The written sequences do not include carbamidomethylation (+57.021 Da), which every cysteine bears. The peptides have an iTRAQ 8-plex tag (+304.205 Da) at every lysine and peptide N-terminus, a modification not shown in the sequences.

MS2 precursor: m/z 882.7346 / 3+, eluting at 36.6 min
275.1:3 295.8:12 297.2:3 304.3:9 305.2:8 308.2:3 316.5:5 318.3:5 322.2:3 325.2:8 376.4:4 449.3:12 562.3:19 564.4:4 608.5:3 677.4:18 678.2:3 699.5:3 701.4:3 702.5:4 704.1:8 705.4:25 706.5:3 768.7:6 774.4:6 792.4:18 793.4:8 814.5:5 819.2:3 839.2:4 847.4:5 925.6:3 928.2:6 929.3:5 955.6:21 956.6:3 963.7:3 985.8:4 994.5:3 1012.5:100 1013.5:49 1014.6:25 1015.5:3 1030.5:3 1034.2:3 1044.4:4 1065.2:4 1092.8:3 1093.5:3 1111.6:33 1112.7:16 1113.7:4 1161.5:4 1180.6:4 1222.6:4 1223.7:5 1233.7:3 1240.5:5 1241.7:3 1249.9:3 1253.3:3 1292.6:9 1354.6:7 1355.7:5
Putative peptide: REDEEESLNEVGYDDIGGCR
Probability correct: 0.99
Monoisotopic mass: 2645.1818 Da; Error: +0.1 ppm; Cleavages seen: 10 of 19; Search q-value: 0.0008; Protein match: Transitional endoplasmic reticulum ATPase (Vcp, P46462); Location: 191-210; Measured neutral mass: 2645.182 Da; Order not shown by the fragments: R1-E2, E4-L8, G17-R20
Fragment annotation: [(449.3, "y4"), (562.3, "y5"), (792.4, "y7"), (955.6, "y8"), (1012.5, "y9"), (1111.6, "y10"), (1240.5, "y11"), (1354.6, "y12"), (295.8, "b2++"), (705.4, "b3"), (1292.6, "b8"), (704.1, "b9++"), (928.2, "b13++"), (774.4, "y7-H2O"), (994.5, "y9-H2O"), (677.4, "y6 or a3"), (706.5, "b3 isotope"), (793.4, "y7 isotope"), (956.6, "y8 isotope"), (1013.5, "y9 isotope"), (1112.7, "y10 isotope"), (1355.7, "y12 isotope")]

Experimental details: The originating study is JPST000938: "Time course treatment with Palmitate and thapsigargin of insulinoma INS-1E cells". Biological source: Rattus rattus. Sample details: material: INS-1E insulinoma cells; strain: INS-1E. The digesting enzyme was trypsin. The instrument was LTQ Orbitrap Velos, and the fragmentation method was CID. Fragment tolerance: 0.5 m/z.